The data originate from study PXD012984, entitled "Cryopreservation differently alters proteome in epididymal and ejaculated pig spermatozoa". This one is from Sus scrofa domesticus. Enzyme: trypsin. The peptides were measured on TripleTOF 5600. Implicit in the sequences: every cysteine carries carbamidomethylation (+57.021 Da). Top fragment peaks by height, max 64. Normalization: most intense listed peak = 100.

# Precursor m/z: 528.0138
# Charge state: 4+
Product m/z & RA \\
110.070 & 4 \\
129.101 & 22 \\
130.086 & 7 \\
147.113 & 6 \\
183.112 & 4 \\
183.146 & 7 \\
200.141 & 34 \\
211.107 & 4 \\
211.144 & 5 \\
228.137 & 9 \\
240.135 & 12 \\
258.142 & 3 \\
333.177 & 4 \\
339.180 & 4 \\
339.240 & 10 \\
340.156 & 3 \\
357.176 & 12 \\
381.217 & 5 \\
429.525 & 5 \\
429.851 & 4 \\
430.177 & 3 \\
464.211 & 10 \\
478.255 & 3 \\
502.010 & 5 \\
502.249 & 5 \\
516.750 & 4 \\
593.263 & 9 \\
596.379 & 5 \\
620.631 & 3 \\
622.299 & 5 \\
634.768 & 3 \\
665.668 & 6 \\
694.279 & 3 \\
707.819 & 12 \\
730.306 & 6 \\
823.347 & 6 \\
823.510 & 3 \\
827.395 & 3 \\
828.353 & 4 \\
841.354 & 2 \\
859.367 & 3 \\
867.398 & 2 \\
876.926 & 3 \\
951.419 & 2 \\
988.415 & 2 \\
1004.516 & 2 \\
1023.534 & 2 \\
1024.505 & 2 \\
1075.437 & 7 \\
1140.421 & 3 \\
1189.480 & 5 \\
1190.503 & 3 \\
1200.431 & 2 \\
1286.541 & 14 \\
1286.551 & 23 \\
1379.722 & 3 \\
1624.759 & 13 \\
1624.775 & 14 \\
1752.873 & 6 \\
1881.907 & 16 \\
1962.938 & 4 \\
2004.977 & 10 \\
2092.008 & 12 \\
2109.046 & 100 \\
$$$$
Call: NLEKPIKPNSEEHEMGEK
Posterior probability: 99%
Monoisotopic mass: 2108.0208 Da; Precursor error: +2.5 ppm; Intensity explained: 65%; Bonds covered: 15 of 17; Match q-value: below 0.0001; Observed mass: 2108.026 Da; Order not shown by the fragments: P5-I6, G16-E17
Matched peaks: y1 at 147.113 | y3 at 333.177 | y4 at 464.211 | y5 at 593.263 | y6 at 730.306 | y7 at 859.367 | y7^2+ at 430.177 | y8 at 988.415 | y9 at 1075.437 | y10 at 1189.480 | y11 at 1286.541 | y12^2+ at 707.819 | y14 at 1624.759 | y15 at 1752.873 | y15^2+ at 876.926 | y16 at 1881.907 | y17^3+ at 665.668 | b2 at 228.137 | b3 at 357.176 | b7 at 823.510 | b12 at 1379.722 | b17 at 1962.938 | y1-NH3 at 130.086 | y2-H2O at 258.142 | y7-H2O at 841.354 | y11-H2O^2+ at 634.768 | b2-NH3 at 211.107 | b3-NH3 at 340.156 | a2 at 200.141 | precursor at 2109.046 | internal PI at 211.144 | internal KPI at 339.240 | internal PNSEEH at 694.279 | immonium H at 110.070